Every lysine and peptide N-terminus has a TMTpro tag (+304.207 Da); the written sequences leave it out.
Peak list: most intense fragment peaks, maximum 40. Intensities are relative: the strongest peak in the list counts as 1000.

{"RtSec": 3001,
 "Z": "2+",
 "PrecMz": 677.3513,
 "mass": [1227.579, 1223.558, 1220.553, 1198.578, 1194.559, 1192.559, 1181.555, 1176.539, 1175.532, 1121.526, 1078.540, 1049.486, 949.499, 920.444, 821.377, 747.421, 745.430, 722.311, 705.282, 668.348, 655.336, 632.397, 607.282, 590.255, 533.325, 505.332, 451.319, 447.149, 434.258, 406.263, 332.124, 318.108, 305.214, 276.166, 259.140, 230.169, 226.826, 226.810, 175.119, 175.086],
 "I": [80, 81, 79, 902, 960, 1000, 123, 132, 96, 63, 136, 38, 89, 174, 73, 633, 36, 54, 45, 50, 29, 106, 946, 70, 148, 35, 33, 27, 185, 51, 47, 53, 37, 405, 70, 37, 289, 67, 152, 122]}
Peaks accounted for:
- y1 +R, 175.12
- y2 +T, 276.17
- y4 +W[+15.9949]E, 607.28
- y5 +D, 722.31
- y6 +V, 821.38
- y7 +V, 920.44
- b1 +E, 434.26
- b2 +V, 533.33
- b3 +V, 632.40
- b4 +D, 747.42
- b5 +W[+15.9949], 949.50
- b6 +E, 1078.54
- y2-NH3, 259.14
- y4-NH3, 590.26
- y5-NH3, 705.28
- a1, 406.26
- a2, 505.33
- p-H2O++, 668.35
- int. DW[+15.9949], 318.11
- int. W[+15.9949]E, 332.12
- int. DW[+15.9949]E, 447.15
- intact tag, 305.21
Interpretation: EVVDW[+15.9949]ETR - 90%
Modifications: oxidation on W5
Molecular formula: C53[13C]7H93N13[15N]2O20
Theoretical neutral mass: 1352.6897 Da
Precursor mass error: -1.2 ppm
Matched intensity: 46%
Cleavages seen: 7 of 7

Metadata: Proteolysis: trypsin. Spectra from Orbitrap Fusion Lumos.